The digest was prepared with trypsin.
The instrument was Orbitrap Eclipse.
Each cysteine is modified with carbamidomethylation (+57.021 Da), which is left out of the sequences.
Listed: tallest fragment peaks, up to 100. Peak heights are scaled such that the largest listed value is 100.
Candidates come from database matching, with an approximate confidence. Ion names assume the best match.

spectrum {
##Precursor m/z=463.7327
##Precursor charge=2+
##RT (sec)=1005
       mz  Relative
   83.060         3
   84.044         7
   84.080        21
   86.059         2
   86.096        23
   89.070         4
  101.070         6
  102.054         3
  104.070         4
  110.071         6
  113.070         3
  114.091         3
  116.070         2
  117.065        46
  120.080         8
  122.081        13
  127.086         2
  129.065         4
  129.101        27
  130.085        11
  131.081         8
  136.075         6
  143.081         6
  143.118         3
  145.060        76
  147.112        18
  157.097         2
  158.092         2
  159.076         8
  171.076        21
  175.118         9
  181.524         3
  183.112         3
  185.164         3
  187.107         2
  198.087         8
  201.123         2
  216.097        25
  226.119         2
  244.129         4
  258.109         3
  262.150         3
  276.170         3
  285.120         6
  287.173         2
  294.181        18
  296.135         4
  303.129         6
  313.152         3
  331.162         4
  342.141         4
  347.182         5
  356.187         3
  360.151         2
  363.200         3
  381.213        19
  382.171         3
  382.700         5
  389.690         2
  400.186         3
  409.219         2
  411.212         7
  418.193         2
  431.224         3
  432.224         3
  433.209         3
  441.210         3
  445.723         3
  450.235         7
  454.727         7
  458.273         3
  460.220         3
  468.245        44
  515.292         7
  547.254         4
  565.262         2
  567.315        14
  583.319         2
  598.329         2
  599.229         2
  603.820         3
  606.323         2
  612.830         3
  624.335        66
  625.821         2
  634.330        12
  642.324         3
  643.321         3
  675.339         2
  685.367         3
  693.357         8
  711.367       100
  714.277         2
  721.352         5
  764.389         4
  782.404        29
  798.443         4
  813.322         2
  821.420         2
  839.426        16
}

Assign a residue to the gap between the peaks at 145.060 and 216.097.
Here the gap is 71.037, a match for alanine (A) with its residue mass of 71.037.

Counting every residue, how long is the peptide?
10 residues in total.

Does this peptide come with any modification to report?
None.

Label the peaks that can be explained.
{"84.080": "immonium K-NH3", "101.070": "int. GA-CO", "117.065": "a2", "120.080": "immonium F", "129.065": "int. GA", "129.101": "y1-H2O", "130.085": "y1-NH3", "145.060": "b2", "147.112": "y1", "157.097": "int. GV", "187.107": "int. VS", "198.087": "b3-H2O", "216.097": "b3", "226.119": "int. SGV-H2O", "244.129": "int. SGV", "276.170": "y2-H2O", "285.120": "b4-H2O", "294.181": "y2", "303.129": "b4", "331.162": "int. SGVS", "342.141": "b5-H2O", "347.182": "y7-H2O++", "356.187": "y7++", "360.151": "b5", "363.200": "y3-H2O", "381.213": "y3", "382.700": "y8-H2O++", "411.212": "y9-H2O++", "441.210": "b6-H2O", "450.235": "y4-H2O", "454.727": "parent-H2O++", "468.245": "y4", "567.315": "y5", "606.323": "y6-H2O", "624.335": "y6", "693.357": "y7-H2O", "711.367": "y7", "764.389": "y8-H2O", "782.404": "y8", "821.420": "y9-H2O", "839.426": "y9"}

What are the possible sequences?
SGASGVSSFK, almost certain, 99%
Probable second peptide in the scan: SAHICSAM(ox)GPSVR/3 at m/z 463.55, with b2 159.076, y1 175.118, b3 296.135, b4 409.219, y4 458.273, y5 515.292